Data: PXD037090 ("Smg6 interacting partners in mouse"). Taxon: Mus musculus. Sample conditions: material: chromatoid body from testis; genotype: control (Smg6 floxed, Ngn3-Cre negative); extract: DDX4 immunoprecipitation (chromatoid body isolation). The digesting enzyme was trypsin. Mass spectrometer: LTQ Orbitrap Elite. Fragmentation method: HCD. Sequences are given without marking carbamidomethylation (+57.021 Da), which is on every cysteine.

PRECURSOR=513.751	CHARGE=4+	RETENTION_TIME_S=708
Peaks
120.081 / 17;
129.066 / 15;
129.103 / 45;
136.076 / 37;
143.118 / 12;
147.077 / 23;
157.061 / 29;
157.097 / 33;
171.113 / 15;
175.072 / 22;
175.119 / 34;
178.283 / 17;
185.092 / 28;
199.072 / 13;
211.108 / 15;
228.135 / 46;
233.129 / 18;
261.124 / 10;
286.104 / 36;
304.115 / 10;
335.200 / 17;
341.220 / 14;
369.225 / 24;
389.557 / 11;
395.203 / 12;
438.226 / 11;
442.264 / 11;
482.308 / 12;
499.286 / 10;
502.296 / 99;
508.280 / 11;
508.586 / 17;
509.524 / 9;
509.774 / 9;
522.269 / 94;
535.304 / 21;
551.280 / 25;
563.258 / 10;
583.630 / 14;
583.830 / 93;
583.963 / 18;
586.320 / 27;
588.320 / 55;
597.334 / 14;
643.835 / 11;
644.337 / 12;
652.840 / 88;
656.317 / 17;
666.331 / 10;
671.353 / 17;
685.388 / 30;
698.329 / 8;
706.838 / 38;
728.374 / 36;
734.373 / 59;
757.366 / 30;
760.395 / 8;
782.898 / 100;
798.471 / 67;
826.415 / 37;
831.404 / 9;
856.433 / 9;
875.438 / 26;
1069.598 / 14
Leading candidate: SSEPSPYEGDTRVCLAKR 0.99
Molecular formula: C85H138N26O31S
Calculated monoisotopic mass: 2050.9742 Da
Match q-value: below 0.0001
Protein's organism: Mus musculus
Measured neutral mass: 2050.975 Da
Order not shown by the fragments: G9-D10, T11-K17
Fragment ions: 136.076: Y immonium; 147.077: a2; 157.061: b2-H2O; 157.097: internal-PS-CO; 175.072: b2; 175.119: y1; 185.092: internal-PS; 233.129: internal-PY-CO; 261.124: internal-PY; 286.104: b3-H2O; 304.115: b3; 335.200: y8+++; 502.296: y8++; 522.269: y13+++; 551.280: y14+++; 583.630: y15+++; 583.963: y15+++ isotope; 588.320: y10++; 643.835: y11-H2O++; 644.337: y11-H2O++ isotope; 652.840: y11++; 734.373: y12++; 782.898: y13++; 826.415: y14++